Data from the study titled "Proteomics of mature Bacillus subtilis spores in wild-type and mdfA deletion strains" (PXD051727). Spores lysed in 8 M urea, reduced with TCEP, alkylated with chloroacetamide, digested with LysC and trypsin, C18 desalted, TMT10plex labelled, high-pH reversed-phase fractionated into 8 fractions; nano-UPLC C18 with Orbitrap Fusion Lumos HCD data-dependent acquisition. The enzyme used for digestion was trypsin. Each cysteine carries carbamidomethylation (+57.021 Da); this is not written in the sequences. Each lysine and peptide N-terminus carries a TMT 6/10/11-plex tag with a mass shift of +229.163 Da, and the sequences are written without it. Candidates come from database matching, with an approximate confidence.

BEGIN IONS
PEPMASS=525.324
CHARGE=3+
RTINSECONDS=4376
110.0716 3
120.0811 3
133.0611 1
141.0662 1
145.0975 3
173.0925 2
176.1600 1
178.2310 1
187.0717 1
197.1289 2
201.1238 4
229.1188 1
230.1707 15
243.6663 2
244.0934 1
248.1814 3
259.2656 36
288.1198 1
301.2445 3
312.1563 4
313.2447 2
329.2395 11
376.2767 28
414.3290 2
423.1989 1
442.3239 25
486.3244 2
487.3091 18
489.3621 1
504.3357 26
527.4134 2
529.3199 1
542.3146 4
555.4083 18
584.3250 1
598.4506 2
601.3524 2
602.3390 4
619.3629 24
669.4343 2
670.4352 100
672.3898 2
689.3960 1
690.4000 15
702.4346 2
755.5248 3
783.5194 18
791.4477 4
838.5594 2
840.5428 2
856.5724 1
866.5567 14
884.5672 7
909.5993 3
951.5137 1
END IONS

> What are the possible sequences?
VLIDLTADQK [0.99]

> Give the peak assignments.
[(145.0975, "int TA-CO"), (173.0925, "int TA"), (187.0717, "int AD"), (201.1238, "int ID-CO"), (229.1188, "int ID"), (230.1707, "intact tag"), (244.0934, "int DQ"), (288.1198, "int TAD"), (301.2445, "a(1)"), (329.2395, "b(1)"), (376.2767, "y(1)"), (414.3290, "a(2)"), (442.3239, "b(2)"), (486.3244, "y(2)-H2O"), (487.3091, "y(2)-NH3"), (504.3357, "y(2)"), (527.4134, "a(3)"), (555.4083, "b(3)"), (601.3524, "y(3)-H2O"), (602.3390, "y(3)-NH3"), (619.3629, "y(3)"), (670.4352, "b(4)"), (672.3898, "y(4)-H2O"), (690.4000, "y(4)"), (755.5248, "a(5)"), (783.5194, "b(5)"), (791.4477, "y(5)"), (856.5724, "a(6)"), (866.5567, "b(6)-H2O"), (884.5672, "b(6)")]

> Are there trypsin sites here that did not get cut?
No missed cleavages.

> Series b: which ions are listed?
b1, b2, b3, b4, b5 and b6.

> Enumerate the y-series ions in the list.
y1, y2, y3, y4 and y5.